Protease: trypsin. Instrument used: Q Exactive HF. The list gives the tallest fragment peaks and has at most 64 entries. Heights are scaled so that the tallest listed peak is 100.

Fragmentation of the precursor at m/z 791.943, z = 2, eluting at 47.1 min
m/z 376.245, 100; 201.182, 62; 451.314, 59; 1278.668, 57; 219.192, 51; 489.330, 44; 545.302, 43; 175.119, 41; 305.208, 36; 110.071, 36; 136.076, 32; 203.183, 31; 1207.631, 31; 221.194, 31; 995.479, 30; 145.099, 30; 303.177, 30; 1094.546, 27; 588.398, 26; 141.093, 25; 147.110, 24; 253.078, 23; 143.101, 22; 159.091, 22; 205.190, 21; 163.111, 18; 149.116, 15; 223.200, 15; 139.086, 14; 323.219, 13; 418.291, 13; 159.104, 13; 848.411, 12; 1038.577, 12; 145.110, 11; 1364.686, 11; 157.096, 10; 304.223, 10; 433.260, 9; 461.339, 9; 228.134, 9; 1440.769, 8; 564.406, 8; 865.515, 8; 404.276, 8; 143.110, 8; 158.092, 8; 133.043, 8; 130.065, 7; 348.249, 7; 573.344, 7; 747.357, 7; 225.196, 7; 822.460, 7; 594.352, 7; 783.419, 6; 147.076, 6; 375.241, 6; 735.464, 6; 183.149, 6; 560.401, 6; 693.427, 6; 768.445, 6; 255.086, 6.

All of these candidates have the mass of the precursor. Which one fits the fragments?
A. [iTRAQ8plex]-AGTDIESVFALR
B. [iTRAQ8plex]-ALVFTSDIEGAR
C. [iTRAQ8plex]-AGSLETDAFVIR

Pick B, [iTRAQ8plex]-ALVFTSDIEGAR. b and y ion matches: 3 for A, 13 for B and 3 for C.

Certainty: 0.99
Peak labels:
* 158.092 = y1-NH3
* 175.119 = y1
* 303.177 = y3
* 348.249 = a1
* 376.245 = b1
* 461.339 = a2
* 489.330 = b2
* 545.302 = y5
* 560.401 = a3
* 588.398 = b3
* 735.464 = b4
* 747.357 = y7
* 783.419 = precursor-NH3(2+)
* 848.411 = y8
* 995.479 = y9
* 1038.577 = b7
* 1094.546 = y10
* 1207.631 = y11